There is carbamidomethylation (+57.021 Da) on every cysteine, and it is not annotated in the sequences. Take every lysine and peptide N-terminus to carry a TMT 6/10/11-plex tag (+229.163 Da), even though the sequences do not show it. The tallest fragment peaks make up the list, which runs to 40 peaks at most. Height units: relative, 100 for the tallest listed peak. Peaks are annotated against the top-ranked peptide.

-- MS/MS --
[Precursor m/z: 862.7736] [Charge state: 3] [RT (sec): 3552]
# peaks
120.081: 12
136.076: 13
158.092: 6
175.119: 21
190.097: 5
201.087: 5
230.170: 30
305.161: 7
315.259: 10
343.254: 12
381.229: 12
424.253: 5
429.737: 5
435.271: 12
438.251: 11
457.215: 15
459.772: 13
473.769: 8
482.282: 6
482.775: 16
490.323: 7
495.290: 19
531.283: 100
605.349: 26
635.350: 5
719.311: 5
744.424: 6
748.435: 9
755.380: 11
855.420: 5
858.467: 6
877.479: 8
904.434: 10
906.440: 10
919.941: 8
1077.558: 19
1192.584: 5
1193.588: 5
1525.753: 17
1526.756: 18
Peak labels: 120.081: imm(F), 136.076: imm(Y), 158.092: y1-17, 175.119: y1, 201.087: internal-AE, 230.170: tag ion, 305.161: y2-17, 315.259: a1, 343.254: b1, 381.229: b4^2+, 429.737: b5-17^2+, 435.271: y3, 438.251: b5^2+, 457.215: internal-DRNA, 473.769: b6^2+, 490.323: b2, 531.283: b7^2+, 605.349: b3, 635.350: y5, 744.424: b4-17, 748.435: y6, 755.380: b11^2+, 855.420: b13^2+, 858.467: b5-17, 877.479: y7, 904.434: y16-18^2+, 919.941: b14^2+, 1077.558: y9, 1192.584: y10, 1193.588: y10 iso1, 1525.753: y13, 1526.756: y13 iso1
Proposed sequence: IFDRNADGYIDAEELAEIFR
P(correct): 99%
Modified residues: only the fixed ones
Chemical formula: C113[13C]4H177N28[15N]O37
Calculated mass: 2585.2965 Da
Precursor mass error: +1.0 ppm
Matched intensity: 85%
Backbone bonds with an ion: 14 of 19
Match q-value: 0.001
Taxon: Mus musculus
Observed mass: 2585.299 Da
Residues whose order the peaks leave open: G8-I10, A12-E13, A16-E17, I18-F19

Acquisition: Source species: Mus musculus. Recorded for this sample: strain: C57BL/6 background; material: tibialis anterior muscle; health: mixed: healthy and Duchenne muscular dystrophy models; multiplexed genotypes: wild type, mdx, mdx52 (3 mice each); fraction: IEF fraction 09. Proteolytic enzyme: trypsin. For these measurements the instrument was Q Exactive and fragmentation was done by HCD.